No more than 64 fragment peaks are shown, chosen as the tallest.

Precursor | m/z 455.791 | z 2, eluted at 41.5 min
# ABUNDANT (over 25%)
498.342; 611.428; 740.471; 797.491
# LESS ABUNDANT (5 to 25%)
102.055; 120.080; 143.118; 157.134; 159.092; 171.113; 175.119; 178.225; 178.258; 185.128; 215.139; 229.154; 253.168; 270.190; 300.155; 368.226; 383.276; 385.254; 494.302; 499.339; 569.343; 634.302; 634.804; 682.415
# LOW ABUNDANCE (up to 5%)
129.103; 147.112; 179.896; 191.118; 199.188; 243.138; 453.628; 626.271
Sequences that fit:
- LGEILRPL (99%)
Modifications: none; Calculated mass: 909.5648 Da; Explained intensity: 67%; Bonds covered: 6 of 7; Protein: Photosystem II reaction center protein H (psbH, Q1XDG1); Location: 7-14; Cleavage: one end was not made by the enzyme; Order not shown by the fragments: P7-L8
Interpreted peaks:
ion	m/z
imm(E)	102.055
a2	143.118
b2	171.113
y2	229.154
internal LR	270.190
b3	300.155
y3-NH3	368.226
internal ILR	383.276
y3	385.254
y4	498.342
y5	611.428
b6	682.415
y6	740.471
y7	797.491

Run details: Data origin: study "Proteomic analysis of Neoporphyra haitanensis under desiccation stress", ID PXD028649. The biological source of the sample is Pyropia haitanensis. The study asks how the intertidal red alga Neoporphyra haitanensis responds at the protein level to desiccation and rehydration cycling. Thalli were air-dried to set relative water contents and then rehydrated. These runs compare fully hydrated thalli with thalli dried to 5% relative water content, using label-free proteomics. Conditions of this sample: material: thalli; treatment: desiccation to 5% relative water content. Proteolysis was carried out with trypsin. Peptides were fragmented with HCD and the spectra were recorded on Orbitrap Fusion Lumos.